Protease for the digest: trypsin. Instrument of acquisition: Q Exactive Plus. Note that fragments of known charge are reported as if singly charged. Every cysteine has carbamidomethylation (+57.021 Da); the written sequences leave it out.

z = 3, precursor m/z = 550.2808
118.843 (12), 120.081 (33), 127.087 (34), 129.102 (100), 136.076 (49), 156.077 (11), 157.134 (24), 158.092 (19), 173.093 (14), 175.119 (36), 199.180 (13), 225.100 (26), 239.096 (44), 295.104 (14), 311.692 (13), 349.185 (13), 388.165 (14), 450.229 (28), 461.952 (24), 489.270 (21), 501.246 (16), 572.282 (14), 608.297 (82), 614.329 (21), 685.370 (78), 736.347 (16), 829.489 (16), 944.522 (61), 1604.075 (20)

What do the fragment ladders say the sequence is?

Taking the precursor at m/z 550.2808 with its charge of 3+, we get a neutral mass of 1647.821 Da.

Take water plus a proton (19.018) as the start and read the y series from the C-terminus:
y1 175.119: +156.101 = R
y3 349.185: +174.066 = perhaps S + S
y4 450.229: +101.044 = T
y6 608.297: +158.068 = possibly A + S, or G + T
y7 736.347: +128.050 = Q
Subtract the last y ion from the whole peptide (MH+): 912.48 = a gap, not read here

b ladder as read from the N-terminus, with a proton (1.007) as the base:
b2 225.100: +224.093 = possibly H + S
b3 388.165: +163.065 = Y
b4 501.246: +113.081 = L/I
b5 614.329: +113.083 = L/I
b6 685.370: +71.041 = A

From b 685.370, y 736.347 and the neutral mass: 228.12 = possibly D + L/I, or E + V

Combined: [gap 224.093]YLLA[gap 228.12]Q[gap 158.068]T[gap 174.066]R. These steps give only the mass of each gap. Leu and Ile weigh the same, so both are written L.

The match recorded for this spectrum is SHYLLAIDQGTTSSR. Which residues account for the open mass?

224.093 Da is SH, whose residues add up to 224.091.
228.12 Da is ID, whose residues add up to 228.111.
158.068 Da is GT, whose residues add up to 158.069.
174.066 Da is SS, whose residues add up to 174.064.
The whole peptide comes to 1647.822 Da, against 1647.821 measured.

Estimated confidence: secure, 99%
What each peak is: y1 = 175.12; y3 = 349.19; y4 = 450.23; y6 = 608.30; y7 = 736.35; b2 = 225.10; b3 = 388.17; b4 = 501.25; b5 = 614.33; b6 = 685.37; y1-NH3 = 158.09; imm Y = 136.08